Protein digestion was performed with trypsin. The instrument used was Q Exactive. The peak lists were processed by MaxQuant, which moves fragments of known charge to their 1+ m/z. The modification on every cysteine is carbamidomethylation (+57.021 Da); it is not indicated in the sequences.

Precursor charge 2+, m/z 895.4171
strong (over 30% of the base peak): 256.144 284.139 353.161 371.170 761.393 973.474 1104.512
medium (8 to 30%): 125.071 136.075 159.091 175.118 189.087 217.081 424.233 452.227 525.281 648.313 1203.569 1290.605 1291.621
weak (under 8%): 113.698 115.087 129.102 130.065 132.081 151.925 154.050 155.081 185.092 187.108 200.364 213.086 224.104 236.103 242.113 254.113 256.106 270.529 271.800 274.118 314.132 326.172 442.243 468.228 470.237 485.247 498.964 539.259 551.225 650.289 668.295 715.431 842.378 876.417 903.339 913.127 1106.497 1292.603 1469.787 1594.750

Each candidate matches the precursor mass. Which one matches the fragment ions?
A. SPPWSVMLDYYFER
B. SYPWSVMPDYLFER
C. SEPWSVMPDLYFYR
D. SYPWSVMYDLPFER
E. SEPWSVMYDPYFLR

Answer: C

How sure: 0.99
Identified fragments: 136.075 is imm. Y; 159.091 is imm. W; 175.118 is y1; 185.092 is int(PD-CO); 187.108 is int(SV); 189.087 is a2; 213.086 is int(PD); 217.081 is b2; 256.106 is int(WS-H2O); 256.144 is int(PW-CO); 274.118 is int(WS); 284.139 is int(PW); 314.132 is b3; 326.172 is int(PDL); 353.161 is int(PWS-H2O); 371.170 is int(PWS); 468.228 is y3-NH3; 470.237 is int(PWSV); 485.247 is y3; 648.313 is y4; 668.295 is b6-H2O; 761.393 is y5; 876.417 is y6; 973.474 is y7; 1104.512 is y8; 1203.569 is y9; 1290.605 is y10